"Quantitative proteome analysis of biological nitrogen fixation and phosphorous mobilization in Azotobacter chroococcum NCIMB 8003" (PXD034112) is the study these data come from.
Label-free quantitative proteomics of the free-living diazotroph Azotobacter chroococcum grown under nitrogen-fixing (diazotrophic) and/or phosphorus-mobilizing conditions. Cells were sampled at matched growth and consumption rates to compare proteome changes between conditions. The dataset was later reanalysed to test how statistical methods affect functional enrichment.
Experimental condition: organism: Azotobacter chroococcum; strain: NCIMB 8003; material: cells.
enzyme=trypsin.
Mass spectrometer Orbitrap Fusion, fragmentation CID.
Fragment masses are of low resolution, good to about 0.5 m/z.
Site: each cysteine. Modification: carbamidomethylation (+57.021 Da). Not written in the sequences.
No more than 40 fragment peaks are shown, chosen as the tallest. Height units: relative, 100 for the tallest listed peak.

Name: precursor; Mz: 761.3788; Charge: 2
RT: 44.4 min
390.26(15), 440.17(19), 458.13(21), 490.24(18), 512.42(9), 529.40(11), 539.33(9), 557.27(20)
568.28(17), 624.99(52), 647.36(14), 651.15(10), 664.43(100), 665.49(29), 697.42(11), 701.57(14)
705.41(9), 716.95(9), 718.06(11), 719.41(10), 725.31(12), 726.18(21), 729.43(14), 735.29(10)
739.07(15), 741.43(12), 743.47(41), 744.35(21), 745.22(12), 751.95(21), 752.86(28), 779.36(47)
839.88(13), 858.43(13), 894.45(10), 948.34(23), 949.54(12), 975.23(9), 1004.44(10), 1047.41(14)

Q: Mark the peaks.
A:
y5+ 664.43
y6+ +D 779.36
y7+ +D 894.45
y10++ +AVA 568.28
y11++ +L 624.99
y13++ +GE 718.06
b5+ 458.13
b6+ +V 557.27
b8+ +AD 743.47
b9+ +D 858.43
y5-NH3+ 647.36
b5-H2O+ 440.17
b6-H2O+ 539.33
b8-H2O+ 725.31
a6+ 529.40
y5+ M+1 665.49
b8+ M+1 744.35

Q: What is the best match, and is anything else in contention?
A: {"SGELAVADDFGRER": "near certain, 99%"}

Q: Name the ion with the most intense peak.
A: Ion: y5+. m/z: 664.43. Corresponds to the last 5 residues (FGRER), charge 1+.

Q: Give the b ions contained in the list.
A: b5, b6, b8 and b9.

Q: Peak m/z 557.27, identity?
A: Ion b6+ is the peak at m/z 557.27: the first 6 residues (SGELAV), charge 1+.